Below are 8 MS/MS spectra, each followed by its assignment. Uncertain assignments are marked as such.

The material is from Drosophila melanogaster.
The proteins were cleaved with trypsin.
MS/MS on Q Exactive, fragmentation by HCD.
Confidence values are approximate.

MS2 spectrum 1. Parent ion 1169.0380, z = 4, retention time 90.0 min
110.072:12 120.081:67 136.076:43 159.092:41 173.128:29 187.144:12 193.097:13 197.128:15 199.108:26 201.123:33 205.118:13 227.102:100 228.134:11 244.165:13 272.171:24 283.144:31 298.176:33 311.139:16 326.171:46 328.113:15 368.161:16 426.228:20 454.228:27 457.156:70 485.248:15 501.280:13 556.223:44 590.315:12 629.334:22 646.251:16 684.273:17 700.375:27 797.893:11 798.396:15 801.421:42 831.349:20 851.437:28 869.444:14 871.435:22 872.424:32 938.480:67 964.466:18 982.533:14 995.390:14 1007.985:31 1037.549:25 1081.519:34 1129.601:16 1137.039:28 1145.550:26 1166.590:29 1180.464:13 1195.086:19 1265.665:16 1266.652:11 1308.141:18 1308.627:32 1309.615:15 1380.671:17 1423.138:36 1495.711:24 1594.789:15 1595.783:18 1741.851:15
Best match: no peptide assigned
Measured neutral mass: 4672.123 Da

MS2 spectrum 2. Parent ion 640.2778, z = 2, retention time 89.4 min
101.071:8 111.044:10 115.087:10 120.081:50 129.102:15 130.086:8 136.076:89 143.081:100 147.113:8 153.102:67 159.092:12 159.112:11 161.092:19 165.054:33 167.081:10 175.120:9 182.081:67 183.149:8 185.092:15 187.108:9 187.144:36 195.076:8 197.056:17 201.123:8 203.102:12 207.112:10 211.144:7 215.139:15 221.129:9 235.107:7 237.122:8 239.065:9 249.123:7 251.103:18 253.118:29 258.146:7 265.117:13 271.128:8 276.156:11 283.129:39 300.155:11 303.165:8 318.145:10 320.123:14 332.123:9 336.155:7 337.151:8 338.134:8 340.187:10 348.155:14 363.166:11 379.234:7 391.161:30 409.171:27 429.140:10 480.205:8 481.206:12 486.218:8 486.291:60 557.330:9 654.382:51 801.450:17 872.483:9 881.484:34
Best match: no confident match
Measured neutral mass: 1278.541 Da

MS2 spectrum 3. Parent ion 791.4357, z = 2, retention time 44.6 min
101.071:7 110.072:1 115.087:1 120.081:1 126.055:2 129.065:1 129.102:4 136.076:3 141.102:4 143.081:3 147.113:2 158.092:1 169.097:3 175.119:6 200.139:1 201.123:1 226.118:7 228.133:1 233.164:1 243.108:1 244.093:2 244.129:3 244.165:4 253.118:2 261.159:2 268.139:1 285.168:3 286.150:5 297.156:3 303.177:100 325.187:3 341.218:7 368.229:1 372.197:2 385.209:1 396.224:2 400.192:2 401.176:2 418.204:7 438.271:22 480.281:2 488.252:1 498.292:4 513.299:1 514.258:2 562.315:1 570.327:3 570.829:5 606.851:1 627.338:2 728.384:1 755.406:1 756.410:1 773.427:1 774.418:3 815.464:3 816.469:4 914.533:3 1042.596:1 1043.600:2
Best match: no peptide assigned
Measured neutral mass: 1580.857 Da

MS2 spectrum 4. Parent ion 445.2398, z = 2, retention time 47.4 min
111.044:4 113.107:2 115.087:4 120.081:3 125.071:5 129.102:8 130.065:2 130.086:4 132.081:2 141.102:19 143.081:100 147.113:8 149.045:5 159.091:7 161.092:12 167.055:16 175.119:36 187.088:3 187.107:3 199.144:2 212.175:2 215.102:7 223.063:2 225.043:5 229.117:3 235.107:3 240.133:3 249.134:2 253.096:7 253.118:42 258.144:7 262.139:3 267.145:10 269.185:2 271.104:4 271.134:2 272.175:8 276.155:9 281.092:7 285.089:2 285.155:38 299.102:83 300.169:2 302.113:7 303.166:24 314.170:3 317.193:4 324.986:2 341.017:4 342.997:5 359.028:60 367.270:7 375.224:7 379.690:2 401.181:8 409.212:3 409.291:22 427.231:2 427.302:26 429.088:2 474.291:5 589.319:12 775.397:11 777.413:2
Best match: unidentified
Measured neutral mass: 888.465 Da

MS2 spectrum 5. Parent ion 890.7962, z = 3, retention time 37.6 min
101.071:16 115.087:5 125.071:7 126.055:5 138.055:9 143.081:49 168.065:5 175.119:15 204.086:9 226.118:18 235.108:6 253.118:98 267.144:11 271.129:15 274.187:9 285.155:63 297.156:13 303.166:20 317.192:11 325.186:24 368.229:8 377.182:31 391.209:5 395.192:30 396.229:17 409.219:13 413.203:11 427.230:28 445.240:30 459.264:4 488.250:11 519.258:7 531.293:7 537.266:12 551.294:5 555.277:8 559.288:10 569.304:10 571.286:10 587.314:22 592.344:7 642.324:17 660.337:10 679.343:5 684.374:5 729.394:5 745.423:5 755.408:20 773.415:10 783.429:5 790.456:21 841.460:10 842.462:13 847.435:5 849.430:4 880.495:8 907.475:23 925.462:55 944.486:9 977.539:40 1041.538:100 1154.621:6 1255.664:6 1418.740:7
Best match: no confident match
Measured neutral mass: 2669.367 Da

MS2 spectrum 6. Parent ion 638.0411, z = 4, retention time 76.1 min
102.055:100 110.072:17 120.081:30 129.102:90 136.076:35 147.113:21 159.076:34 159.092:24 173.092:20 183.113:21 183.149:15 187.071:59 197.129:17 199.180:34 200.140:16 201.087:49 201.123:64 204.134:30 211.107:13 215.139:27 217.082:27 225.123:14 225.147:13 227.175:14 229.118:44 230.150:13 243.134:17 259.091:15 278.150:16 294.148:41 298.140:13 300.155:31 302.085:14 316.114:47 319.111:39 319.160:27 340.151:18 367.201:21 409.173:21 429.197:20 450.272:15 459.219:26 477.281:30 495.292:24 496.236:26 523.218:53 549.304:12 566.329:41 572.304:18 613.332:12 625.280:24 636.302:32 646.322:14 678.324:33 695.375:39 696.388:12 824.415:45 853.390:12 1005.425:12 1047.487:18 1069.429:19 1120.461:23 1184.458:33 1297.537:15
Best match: no confident match
Measured neutral mass: 2548.135 Da

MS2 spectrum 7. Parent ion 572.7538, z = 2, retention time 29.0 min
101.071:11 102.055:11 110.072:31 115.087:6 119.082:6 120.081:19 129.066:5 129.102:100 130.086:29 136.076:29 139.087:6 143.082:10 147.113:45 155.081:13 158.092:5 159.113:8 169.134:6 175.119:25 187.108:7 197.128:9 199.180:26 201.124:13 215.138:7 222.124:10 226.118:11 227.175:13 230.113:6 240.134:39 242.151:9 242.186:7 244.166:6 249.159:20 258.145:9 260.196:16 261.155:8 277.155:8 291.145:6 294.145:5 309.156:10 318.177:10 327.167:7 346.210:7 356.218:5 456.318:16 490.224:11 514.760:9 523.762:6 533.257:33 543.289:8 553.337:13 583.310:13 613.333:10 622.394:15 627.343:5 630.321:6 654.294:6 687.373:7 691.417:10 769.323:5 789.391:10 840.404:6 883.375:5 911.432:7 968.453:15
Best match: unassigned
Measured neutral mass: 1143.493 Da

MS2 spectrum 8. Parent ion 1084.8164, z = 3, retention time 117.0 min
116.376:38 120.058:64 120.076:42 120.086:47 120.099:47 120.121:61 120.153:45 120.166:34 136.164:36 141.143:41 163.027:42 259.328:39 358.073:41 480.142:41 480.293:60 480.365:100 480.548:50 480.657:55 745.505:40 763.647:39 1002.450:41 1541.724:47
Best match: no reliable match
Measured neutral mass: 3251.427 Da